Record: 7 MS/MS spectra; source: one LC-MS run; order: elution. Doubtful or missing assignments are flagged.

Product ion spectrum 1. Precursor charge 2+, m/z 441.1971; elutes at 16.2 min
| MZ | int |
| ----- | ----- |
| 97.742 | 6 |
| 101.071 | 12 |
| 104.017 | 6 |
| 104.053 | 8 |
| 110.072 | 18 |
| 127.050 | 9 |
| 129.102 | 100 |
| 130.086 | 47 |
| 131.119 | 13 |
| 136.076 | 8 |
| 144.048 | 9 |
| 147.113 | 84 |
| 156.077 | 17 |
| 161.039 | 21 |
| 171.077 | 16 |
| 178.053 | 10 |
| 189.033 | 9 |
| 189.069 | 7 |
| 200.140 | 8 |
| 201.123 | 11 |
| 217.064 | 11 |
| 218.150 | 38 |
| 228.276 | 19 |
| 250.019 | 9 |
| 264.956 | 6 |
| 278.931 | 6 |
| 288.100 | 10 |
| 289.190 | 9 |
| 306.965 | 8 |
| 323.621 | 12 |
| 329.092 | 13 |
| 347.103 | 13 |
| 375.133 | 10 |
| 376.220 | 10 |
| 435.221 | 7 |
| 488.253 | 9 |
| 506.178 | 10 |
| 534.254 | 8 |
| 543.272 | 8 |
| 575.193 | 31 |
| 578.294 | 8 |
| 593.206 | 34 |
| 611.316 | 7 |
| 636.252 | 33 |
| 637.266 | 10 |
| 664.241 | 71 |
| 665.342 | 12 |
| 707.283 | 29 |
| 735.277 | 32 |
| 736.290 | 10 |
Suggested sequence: M(ox)S(-h2o)SAMSAAK (moderate, 65%) / M(ox)SS(-h2o)AMSAAK (very low, 25%)
Too few site-determining ions to place the modification firmly.
Peak labels (top candidate): y1 (147.113), y2 (218.150), y3 (289.190), y4 (376.220), y6 (578.294), b2 (217.064), b4 (375.133), b5 (506.178), b6 (593.206), b7 (664.241), b8 (735.277), y1-H2O (129.102), y1-NH3 (130.086), y2-H2O (200.140), y2-NH3 (201.123), b6-H2O (575.193), a2 (189.069), a7 (636.252), a8 (707.283), Imm-M (104.053)

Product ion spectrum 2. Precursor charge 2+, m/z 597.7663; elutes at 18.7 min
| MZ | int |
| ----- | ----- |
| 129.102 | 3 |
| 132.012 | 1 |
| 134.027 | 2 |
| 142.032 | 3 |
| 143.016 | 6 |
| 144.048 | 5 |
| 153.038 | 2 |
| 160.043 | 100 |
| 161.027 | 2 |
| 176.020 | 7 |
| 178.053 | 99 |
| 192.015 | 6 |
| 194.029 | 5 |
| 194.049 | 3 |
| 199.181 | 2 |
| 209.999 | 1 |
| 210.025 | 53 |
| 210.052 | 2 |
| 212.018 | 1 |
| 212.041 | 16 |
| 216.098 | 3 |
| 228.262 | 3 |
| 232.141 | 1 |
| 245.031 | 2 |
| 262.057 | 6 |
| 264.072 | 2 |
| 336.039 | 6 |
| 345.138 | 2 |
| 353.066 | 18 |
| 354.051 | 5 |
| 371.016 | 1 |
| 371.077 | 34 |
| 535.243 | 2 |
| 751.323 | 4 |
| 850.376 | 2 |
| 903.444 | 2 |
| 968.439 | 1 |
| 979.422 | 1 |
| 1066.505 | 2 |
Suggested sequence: TNEVTDTSDGR (moderate, 75%)
Peak labels: y2 (232.141), y5 (535.243), y7 (751.323), y8 (850.376), y9 (979.422), b2 (216.098), b3 (345.138)

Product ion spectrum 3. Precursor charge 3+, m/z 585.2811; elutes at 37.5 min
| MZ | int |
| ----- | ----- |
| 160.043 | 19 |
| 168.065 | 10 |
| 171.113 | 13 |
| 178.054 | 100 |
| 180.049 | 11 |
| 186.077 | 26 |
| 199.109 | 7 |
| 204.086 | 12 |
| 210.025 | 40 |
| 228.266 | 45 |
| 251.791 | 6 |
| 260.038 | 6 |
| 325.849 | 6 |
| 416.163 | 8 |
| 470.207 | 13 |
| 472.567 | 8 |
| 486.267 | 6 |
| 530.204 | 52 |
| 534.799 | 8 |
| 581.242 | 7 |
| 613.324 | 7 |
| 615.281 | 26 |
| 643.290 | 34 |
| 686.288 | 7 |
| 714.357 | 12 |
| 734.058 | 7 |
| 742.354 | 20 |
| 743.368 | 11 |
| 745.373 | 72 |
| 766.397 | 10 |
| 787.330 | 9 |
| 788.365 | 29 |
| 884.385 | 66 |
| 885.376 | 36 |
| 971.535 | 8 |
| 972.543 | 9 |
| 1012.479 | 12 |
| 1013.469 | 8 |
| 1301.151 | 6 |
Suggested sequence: M(ox)AGS(-h2o)ANIVKPTSEC(cam)YK (moderate, 80%)
Peak labels: y3 (470.207), y5 (686.288), y6 (787.330), y7 (884.385), y8 (1012.479), b5 (416.163), b6 (530.204), b7 (643.290), b8 (742.354), y4-H2O (581.242)

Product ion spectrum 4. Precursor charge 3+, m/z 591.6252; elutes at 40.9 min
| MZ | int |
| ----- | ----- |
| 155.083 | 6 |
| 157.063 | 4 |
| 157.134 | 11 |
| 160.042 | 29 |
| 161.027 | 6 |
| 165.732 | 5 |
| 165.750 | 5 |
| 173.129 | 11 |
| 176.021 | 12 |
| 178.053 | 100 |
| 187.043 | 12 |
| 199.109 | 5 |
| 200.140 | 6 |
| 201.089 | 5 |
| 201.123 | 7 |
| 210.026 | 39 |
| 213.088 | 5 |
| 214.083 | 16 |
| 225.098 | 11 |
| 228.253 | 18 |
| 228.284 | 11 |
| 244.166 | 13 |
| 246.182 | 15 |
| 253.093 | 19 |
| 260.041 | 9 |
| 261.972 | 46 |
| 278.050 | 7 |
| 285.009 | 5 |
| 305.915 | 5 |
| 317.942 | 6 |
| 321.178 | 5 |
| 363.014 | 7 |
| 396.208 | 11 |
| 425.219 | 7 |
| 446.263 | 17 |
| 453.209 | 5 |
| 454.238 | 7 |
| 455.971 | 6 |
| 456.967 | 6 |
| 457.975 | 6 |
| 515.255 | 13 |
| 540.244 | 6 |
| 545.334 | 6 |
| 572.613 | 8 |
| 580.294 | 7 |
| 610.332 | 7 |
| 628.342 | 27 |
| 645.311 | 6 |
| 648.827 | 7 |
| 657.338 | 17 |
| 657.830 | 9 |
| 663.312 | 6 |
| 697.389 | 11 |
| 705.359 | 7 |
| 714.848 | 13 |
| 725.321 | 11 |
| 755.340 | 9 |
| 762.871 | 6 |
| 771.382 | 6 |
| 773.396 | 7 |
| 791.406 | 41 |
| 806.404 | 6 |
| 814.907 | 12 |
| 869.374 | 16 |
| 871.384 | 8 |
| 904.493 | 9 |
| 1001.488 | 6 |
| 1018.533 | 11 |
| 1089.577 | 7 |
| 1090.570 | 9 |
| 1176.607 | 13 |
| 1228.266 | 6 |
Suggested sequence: GSSLDHSANLYLH(cam)SSK (high, 90%)
Peak labels: y3 (321.178), y4 (515.255), y5 (628.342), y6 (791.406), y6++ (396.208), y7 (904.493), y8 (1018.533), y9 (1089.577), y10 (1176.607), y11++ (657.338), y12++ (714.848), y13++ (771.382), y14++ (814.907), b8 (755.340), b9 (869.374), y5-H2O (610.332), y6-H2O (773.396), y8-NH3 (1001.488), y10-NH3++ (580.294), y11-NH3++ (648.827), y13-NH3++ (762.871), y14-NH3++ (806.404), b3-H2O (214.083), internal SLDH (453.209)

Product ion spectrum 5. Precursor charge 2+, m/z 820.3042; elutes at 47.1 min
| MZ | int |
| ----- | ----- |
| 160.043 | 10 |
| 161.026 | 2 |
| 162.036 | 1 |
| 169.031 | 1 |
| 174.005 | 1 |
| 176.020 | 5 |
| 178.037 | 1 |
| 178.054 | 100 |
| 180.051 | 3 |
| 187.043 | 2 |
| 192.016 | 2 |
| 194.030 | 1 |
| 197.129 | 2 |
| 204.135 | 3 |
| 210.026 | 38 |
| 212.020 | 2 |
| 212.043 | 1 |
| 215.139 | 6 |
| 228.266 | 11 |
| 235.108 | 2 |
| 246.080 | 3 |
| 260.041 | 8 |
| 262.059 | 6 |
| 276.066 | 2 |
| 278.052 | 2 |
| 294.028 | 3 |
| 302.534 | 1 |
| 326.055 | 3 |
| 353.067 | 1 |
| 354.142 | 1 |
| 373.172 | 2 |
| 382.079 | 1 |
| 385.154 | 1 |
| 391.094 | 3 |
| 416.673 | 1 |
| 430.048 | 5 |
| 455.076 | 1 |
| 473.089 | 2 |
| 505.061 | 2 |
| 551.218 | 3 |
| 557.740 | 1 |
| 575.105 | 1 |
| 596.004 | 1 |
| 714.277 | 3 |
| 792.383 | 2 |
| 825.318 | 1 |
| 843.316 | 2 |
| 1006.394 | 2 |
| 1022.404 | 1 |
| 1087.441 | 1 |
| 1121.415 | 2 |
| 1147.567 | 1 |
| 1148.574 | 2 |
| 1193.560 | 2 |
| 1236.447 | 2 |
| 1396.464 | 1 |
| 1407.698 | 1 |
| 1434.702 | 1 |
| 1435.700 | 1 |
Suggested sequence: ELC(cam)DDYEYC(cam)EDK with an M+1 precursor (high, 90%)
Peak labels: y4 (551.218), y5 (714.277), y6 (843.316), y7 (1006.394), y8 (1121.415), y9 (1236.447), y10 (1396.464), y3-H2O (373.172), y6-H2O (825.318), b3-H2O (385.154), a2 (215.139)

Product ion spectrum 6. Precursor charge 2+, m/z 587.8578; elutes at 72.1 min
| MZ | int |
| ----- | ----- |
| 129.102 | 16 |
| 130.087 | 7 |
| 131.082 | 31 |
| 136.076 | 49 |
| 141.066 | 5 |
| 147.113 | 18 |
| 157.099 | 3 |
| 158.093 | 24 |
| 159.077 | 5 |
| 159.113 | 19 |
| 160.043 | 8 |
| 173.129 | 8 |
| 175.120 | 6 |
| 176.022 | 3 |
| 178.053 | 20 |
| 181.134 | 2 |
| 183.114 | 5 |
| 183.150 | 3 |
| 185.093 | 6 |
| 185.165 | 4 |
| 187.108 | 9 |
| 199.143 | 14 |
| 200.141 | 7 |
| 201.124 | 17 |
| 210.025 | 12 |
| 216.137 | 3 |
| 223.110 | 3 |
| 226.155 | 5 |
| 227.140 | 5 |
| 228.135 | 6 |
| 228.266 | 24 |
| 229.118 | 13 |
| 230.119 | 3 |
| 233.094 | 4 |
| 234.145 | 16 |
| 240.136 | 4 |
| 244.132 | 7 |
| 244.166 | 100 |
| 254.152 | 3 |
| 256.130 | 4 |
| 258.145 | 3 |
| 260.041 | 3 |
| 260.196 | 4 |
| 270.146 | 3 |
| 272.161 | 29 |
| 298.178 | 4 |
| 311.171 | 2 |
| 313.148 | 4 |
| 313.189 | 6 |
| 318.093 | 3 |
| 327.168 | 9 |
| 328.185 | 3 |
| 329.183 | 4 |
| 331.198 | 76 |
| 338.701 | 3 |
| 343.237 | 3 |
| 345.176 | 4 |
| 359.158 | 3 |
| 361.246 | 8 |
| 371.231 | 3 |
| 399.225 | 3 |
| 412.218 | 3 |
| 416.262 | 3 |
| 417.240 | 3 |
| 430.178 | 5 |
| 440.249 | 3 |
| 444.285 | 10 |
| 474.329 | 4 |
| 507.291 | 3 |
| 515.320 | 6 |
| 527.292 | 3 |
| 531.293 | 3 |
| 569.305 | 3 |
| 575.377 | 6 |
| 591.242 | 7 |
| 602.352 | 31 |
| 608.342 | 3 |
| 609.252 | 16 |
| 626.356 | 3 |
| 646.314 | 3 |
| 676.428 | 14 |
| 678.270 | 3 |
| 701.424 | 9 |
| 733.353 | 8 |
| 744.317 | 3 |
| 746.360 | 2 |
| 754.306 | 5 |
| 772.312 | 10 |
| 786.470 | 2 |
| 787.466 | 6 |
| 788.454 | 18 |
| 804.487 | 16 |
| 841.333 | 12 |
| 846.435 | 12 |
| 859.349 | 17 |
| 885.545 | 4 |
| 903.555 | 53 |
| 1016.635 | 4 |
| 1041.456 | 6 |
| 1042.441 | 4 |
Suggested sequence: (cam)-TIVQTTLTLK (moderate, 80%)
Peak labels: y1 (147.113), y2 (260.196), y3 (361.246), y4 (474.329), y5 (575.377), y6 (676.428), y7 (804.487), y8 (903.555), y9 (1016.635), b1 (159.077), b2 (272.161), b3 (371.231), y1-H2O (129.102), y1-NH3 (130.087), y7-H2O (786.470), y7-NH3 (787.466), y8-H2O (885.545), b2-H2O (254.152), a1 (131.082), a2 (244.166), a3 (343.237), internal VQT-H2O (311.171), internal VQT (329.183)

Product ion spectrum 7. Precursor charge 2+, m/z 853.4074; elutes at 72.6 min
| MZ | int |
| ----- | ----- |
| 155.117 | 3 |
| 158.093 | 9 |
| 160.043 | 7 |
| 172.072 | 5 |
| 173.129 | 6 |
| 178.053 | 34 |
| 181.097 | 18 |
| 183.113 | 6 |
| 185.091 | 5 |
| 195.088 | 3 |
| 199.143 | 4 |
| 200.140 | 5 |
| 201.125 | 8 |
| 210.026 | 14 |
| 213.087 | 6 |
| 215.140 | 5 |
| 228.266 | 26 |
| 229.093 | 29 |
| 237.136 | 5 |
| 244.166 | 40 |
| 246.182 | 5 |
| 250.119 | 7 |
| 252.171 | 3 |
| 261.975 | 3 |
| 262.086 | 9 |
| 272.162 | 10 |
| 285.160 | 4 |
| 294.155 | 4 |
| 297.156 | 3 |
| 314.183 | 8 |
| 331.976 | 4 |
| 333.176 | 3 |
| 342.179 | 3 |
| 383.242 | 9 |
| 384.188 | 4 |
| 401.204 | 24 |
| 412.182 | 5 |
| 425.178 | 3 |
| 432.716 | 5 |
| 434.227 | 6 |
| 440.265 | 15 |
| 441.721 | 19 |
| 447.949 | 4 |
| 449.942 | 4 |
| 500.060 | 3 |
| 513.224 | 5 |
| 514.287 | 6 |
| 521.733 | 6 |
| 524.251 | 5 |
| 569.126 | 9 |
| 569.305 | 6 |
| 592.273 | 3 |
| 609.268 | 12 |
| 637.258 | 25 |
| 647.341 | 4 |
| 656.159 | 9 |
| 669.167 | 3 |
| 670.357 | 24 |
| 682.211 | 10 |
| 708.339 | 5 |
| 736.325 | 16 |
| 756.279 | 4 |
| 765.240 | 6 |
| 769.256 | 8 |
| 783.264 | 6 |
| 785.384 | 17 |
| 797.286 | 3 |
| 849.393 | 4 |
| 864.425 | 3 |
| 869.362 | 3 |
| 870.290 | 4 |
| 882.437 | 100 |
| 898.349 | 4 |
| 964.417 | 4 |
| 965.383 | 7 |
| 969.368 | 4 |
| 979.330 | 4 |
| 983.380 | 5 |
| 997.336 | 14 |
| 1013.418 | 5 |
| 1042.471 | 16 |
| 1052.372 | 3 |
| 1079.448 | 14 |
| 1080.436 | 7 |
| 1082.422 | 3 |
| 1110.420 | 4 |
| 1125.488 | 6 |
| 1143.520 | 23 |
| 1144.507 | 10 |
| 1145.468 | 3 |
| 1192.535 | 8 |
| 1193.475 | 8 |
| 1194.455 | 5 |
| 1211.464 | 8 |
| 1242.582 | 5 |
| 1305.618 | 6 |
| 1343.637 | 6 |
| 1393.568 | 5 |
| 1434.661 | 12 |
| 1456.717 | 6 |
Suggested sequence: (cam)-TIELIDDSDNVTADK (moderate, 70%)
Peak labels: y3 (333.176), y4 (434.227), y6 (647.341), y8 (849.393), y9 (964.417), y10 (1079.448), y11 (1192.535), y12 (1305.618), y13 (1434.661), b2 (272.162), b3 (401.204), b4 (514.287), a2 (244.166)

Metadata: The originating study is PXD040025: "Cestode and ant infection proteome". organism=Temnothorax nylanderi. The study asks how the cestode Anomotaenia brevis changes its ant intermediate host Temnothorax nylanderi, which lives longer and changes behaviour and colour when infected. Haemolymph proteomes of infected ants and uninfected ants were compared to find parasite-secreted proteins and shifts in host proteins. Haemolymph in ammonium bicarbonate, reduced (DTT), alkylated (iodoacetamide), LysC/trypsin digested, C18 StageTip; nanoLC 50 cm C18, 90 min gradient, Orbitrap Exploris 480 Top20 DDA with HCD. Digestion was done with trypsin. Precursors were fragmented using HCD.